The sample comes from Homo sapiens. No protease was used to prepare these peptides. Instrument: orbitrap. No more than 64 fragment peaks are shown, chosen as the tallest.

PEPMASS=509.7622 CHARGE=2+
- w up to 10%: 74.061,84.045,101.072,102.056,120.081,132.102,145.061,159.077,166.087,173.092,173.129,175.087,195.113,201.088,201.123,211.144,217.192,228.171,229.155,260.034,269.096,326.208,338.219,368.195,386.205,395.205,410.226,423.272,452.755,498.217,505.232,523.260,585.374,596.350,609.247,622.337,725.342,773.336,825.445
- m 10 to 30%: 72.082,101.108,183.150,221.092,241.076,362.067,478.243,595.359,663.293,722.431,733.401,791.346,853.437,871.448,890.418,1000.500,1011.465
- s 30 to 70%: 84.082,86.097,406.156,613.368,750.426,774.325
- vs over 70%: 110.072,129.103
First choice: KVQGTVHCF (0.99)
Modifications: none | Calculated monoisotopic mass: 1017.5066 Da | Mass error: +3.2 ppm | Explained intensity: 64% | Cleavages seen: 6 of 8 | Protein match: Ran-binding protein 10 (RANBP10, Q6VN20) | Protein's organism: Homo sapiens | Observed mass: 1017.510 Da
Labelled peaks: immonium V = 72.082, immonium T = 74.061, immonium Q-NH3 = 84.045, immonium K-NH3 = 84.082, immonium Q = 101.072, a1 = 101.108, immonium H = 110.072, immonium F = 120.081, GT internal = 159.077, y1 = 166.087, TV-CO internal = 173.129, TV internal = 201.123, b2-NH3 = 211.144, b2 = 228.171, HC internal = 241.076, y2 = 269.096, b3-H2O = 338.219, VQGT internal = 386.205, GTVH internal = 395.205, y3 = 406.156, a6 = 585.374, b6-H2O = 595.359, b6 = 613.368, y6 = 663.293, a7 = 722.431, b7-NH3 = 733.401, b7 = 750.426, y7-H2O = 773.336, y7-NH3 = 774.325, y7 = 791.346, a8 = 825.445, b8 = 853.437, y8 = 890.418